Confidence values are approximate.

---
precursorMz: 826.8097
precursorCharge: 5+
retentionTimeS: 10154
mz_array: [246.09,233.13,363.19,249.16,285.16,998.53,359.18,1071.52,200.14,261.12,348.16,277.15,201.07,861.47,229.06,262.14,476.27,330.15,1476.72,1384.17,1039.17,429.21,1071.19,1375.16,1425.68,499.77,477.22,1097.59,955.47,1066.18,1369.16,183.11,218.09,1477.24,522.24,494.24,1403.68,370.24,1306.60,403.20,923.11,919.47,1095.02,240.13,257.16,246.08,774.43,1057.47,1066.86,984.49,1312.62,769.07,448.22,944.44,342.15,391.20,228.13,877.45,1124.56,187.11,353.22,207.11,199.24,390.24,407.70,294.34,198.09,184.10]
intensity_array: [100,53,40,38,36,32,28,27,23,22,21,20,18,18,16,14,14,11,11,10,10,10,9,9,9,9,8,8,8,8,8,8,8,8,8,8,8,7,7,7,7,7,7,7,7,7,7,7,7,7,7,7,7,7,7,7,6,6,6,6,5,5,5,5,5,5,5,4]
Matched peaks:
y2 262.14
y3 363.19
y4 476.27
y7 774.43
y8 861.47
y9 998.53
y9^2 499.77
y10 1097.59
y20^3 769.07
y25^3 955.47
y26^3 984.49
y28^3 1071.19
b2 246.09
b3 359.18
b4 522.24
b8 919.47
b2-NH3 229.06
b3-NH3 342.15
a2 218.09
a4 494.24
internal IGN 285.16
internal PYS-H2O 330.15
internal PYS 348.16
internal IYI 390.24
internal NIY 391.20
internal YIGN 448.22
y28^3 M+1 1071.52
Interpretation: MNIYIGNLPYSVTDEDLRDKFSEFGQVHSANIITDK
Confidence: 90%
Modifications: none
Monoisotopic mass: 4129.0103 Da
Matched intensity: 52%
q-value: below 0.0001
From protein: RNA-binding protein (CT0132, Q8KG36)
Species: Chlorobaculum tepidum
Neutral mass: 4129.012 Da
Residues the ladder does not order: M1-N2, I5-L8, P9-Y10, V12-D16, L17-Q26, A30-I32, D35-K36

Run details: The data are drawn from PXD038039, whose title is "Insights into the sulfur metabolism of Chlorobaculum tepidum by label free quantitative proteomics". The biological material was derived from Chlorobaculum tepidum TLS. Recorded for this sample: material: whole cell lysate; time: 40 hours post incubation. The proteins were cleaved with trypsin. Fragmentation | HCD.